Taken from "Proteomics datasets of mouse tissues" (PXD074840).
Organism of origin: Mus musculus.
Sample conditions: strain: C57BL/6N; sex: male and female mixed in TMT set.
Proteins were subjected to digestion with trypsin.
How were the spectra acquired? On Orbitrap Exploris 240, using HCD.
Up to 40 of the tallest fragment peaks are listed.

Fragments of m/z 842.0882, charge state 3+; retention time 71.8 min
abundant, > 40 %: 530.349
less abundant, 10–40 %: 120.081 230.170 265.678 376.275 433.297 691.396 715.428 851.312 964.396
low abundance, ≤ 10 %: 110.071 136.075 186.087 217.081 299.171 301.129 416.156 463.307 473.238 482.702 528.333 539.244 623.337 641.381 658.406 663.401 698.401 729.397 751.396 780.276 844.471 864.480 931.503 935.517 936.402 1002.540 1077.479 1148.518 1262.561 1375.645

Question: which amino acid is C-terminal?
K, that is, lysine.

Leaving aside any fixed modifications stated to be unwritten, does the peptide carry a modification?
Yes. Modification entry: carbamidomethylation on C6 and a TMT 6/10/11-plex tag on K21.

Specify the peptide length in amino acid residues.
It has 21 residues.

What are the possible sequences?
1) YHDFGC[Carbamidomethyl]ALLANLFASEGQPGK[TMT6plex]	secure, 99%

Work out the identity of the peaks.
376.28	y1 +K[TMT6plex]
433.30	y2 +G
530.35	y3 +P
265.68	y3²⁺
658.41	y4 +Q
715.43	y5 +G
844.47	y6 +E
931.50	y7 +S
1002.54	y8 +A
301.13	b2 +YH
416.16	b3 +D
780.28	b6 +FGC[Carbamidomethyl]
851.31	b7 +A
964.40	b8 +L
482.70	b8²⁺
1077.48	b9 +L
539.24	b9²⁺
1148.52	b10 +A
1262.56	b11 +N
1375.65	b12 +L
641.38	y4-NH3
698.40	y5-NH3
623.34	y10-NH3²⁺
864.48	y15-NH3²⁺
936.40	a8
186.09	AN internal
217.08	SE internal
299.17	LAN internal
110.07	immonium H
120.08	immonium F
136.08	immonium Y
230.17	tag ion